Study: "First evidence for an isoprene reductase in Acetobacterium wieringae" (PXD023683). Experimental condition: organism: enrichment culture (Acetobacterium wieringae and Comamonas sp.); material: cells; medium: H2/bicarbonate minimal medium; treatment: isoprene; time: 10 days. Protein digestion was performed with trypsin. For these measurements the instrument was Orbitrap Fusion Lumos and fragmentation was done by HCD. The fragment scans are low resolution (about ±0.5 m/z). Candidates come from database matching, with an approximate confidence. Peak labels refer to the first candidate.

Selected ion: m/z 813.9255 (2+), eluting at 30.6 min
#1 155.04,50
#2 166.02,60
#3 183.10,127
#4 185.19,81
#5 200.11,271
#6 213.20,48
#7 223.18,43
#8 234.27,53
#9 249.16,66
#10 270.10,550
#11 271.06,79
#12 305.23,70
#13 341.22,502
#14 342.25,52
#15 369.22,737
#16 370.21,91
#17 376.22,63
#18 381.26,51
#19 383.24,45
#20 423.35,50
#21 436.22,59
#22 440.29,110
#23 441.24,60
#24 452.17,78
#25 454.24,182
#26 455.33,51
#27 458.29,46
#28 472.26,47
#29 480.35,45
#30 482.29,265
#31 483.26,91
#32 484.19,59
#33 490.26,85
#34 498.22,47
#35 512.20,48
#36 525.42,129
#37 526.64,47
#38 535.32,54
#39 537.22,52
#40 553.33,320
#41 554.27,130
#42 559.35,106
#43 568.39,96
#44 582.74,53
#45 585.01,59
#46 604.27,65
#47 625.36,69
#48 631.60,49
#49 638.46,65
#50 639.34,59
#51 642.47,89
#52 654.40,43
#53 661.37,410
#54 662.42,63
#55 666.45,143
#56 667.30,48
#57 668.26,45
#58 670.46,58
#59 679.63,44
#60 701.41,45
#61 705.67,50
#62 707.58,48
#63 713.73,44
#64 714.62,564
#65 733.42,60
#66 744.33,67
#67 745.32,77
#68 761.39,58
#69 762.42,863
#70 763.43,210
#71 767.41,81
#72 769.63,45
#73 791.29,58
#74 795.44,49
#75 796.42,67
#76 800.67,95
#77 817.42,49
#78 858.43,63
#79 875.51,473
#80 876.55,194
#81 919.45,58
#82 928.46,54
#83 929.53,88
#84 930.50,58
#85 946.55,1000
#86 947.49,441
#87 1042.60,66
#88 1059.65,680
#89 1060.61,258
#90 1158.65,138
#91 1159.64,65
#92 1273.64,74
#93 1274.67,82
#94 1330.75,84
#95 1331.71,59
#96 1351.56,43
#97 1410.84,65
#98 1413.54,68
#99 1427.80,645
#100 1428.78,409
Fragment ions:
183.10  b2-NH3
200.11  b2
234.27  y2
305.23  y3
376.22  y4
452.17  b5-NH3
472.26  y5-H2O
490.26  y5
568.39  b6
604.27  y6
661.37  y7
662.42  y7 isotope
714.62  y15++
744.33  y8-H2O
745.32  y8-NH3
762.42  y8
763.43  y8 isotope
858.43  y9-NH3
875.51  y9
876.55  y9 isotope
928.46  y10-H2O
929.53  y10-NH3
930.50  y10-NH3 isotope
946.55  y10
947.49  y10 isotope
1042.60  y11-NH3
1059.65  y11
1060.61  y11 isotope
1158.65  y12
1159.64  y12 isotope
1273.64  y13
1330.75  y14
1331.71  y14 isotope
1410.84  y15-NH3
1427.80  y15
1428.78  y15 isotope
Match: AQPGDVIAITGNNAASK
How sure: very high
Modifications: none; Matched intensity: 57%